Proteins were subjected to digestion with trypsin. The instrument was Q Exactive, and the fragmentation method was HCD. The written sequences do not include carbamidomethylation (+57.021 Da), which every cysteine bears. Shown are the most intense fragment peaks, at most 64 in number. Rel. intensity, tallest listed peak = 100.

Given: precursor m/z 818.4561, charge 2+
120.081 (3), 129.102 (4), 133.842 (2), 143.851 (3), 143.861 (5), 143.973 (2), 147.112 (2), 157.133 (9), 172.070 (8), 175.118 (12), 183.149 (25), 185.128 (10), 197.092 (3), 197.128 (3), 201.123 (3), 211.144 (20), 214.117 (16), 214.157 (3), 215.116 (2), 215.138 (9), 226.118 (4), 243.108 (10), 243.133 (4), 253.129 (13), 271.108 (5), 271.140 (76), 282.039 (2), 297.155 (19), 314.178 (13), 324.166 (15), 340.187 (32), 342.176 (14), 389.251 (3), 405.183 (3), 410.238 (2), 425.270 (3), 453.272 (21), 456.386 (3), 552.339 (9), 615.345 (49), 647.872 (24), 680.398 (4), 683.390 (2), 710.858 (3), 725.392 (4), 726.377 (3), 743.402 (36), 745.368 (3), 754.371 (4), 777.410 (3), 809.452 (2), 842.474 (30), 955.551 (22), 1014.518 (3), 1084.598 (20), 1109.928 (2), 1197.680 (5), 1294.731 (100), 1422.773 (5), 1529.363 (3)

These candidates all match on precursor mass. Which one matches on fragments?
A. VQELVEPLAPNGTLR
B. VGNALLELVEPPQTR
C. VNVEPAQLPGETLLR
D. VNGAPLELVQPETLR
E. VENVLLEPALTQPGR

Selected: D, VNGAPLELVQPETLR.

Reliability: high, 99%
Identified fragments:
- y1 +R, 175.12
- y3 +TL, 389.25
- y5 +PE, 615.35
- y6 +Q, 743.40
- y7 +V, 842.47
- y8 +L, 955.55
- y9 +E, 1084.60
- y10 +L, 1197.68
- y11 +P, 1294.73
- y11(2+), 647.87
- y12(2+) +A, 683.39
- b2 +VN, 214.12
- b3 +G, 271.14
- b4 +A, 342.18
- y6-H2O, 725.39
- y6-NH3, 726.38
- b2-NH3, 197.09
- b3-H2O, 253.13
- b4-H2O, 324.17
- b8-NH3, 777.41
- p-H2O(2+), 809.45
- internal-NG, 172.07
- internal-PL-CO, 183.15
- internal-TL-H2O, 197.13
- internal-PL, 211.14
- internal-TL, 215.14
- internal-QP, 226.12
- internal-NGA, 243.11
- internal-LE, 243.13
- internal-PLE, 340.19
- internal-PLEL, 453.27
- internal-PLELV, 552.34
- internal-PLELVQ, 680.40